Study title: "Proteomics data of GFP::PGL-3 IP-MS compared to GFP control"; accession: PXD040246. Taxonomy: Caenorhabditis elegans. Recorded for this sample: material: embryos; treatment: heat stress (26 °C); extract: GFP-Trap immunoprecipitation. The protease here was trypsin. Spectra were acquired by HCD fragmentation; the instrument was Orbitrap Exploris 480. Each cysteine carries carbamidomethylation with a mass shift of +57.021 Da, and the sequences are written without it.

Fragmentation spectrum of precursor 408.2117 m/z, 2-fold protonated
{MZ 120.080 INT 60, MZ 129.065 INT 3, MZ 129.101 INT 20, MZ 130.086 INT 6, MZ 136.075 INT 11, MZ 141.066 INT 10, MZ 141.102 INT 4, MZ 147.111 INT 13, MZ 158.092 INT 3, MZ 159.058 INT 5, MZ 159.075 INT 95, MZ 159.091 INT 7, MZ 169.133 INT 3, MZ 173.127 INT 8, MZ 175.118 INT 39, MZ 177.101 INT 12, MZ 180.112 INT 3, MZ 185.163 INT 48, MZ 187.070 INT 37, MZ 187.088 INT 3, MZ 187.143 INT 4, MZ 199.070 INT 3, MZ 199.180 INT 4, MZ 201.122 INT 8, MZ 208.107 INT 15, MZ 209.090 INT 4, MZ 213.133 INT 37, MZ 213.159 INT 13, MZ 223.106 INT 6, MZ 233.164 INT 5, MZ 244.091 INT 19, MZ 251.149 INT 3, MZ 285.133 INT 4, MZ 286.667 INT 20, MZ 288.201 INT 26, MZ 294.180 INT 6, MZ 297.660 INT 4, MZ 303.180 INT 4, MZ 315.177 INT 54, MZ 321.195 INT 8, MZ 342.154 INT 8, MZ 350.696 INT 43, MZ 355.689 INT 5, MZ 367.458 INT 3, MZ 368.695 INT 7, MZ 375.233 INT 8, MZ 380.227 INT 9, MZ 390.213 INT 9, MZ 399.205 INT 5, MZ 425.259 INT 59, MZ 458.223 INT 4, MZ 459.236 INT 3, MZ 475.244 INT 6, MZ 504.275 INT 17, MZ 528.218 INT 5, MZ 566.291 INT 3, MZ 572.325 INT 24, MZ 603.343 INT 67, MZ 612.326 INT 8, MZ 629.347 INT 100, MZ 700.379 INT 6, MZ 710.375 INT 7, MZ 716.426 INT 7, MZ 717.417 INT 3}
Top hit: DAGFHIR (confidence 0.99)
Modifications: none
Backbone bonds with an ion: 6 of 6
Source protein: Embryonic developmental protein tofu-6 (tofu-6, Q09293)
Species: Caenorhabditis elegans
Observed mass: 814.409 Da
Assignments: {"175.118": "y1", "288.201": "y2", "425.259": "y3", "572.325": "y4", "286.667": "y4++", "629.347": "y5", "315.177": "y5++", "700.379": "y6", "350.696": "y6++", "187.070": "b2", "244.091": "b3", "528.218": "b5", "158.092": "y1-NH3", "612.326": "y5-NH3", "159.075": "a2", "399.205": "precursor-H2O++", "129.065": "int(AG)", "251.149": "int(HI)", "285.133": "int(FH)", "342.154": "int(GFH)", "120.080": "immonium F"}